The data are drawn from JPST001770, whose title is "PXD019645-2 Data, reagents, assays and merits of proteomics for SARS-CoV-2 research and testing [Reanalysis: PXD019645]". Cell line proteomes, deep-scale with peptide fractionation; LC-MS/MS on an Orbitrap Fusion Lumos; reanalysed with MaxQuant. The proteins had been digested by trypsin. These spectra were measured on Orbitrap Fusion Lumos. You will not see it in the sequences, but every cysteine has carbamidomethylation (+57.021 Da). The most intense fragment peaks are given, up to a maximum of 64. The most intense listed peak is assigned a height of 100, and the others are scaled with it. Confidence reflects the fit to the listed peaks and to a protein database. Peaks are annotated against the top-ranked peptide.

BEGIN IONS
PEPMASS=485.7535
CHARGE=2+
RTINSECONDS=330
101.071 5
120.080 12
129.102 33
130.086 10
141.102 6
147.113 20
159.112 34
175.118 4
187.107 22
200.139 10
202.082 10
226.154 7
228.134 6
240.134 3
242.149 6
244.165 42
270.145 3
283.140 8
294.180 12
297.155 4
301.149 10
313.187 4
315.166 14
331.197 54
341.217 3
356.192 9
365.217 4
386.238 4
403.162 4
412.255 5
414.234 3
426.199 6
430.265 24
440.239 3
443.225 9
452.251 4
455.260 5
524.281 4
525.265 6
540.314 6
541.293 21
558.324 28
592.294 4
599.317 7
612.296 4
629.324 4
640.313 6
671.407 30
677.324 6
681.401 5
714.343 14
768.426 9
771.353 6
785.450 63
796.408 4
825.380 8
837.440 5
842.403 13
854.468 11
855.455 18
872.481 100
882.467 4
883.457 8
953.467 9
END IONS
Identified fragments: y1 +K 147.11; y2 +F 294.18; y3 +A 365.22; y4 +S 452.25; y5 +F 599.32; y6 +D 714.34; y7 +Q 842.40; b6 677.32; y1-H2O 129.10; y1-NH3 130.09; y7-NH3 825.38; b2-NH3 240.13; immonium Q 101.07; immonium F 120.08
Candidate peptides:
1. KQDFSAFK | highly likely, 90%
Monoisotopic mass: 969.4920 Da | Precursor error: +0.5 ppm | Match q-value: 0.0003 | Neutral mass: 969.492 Da | Stretches of unproven order: none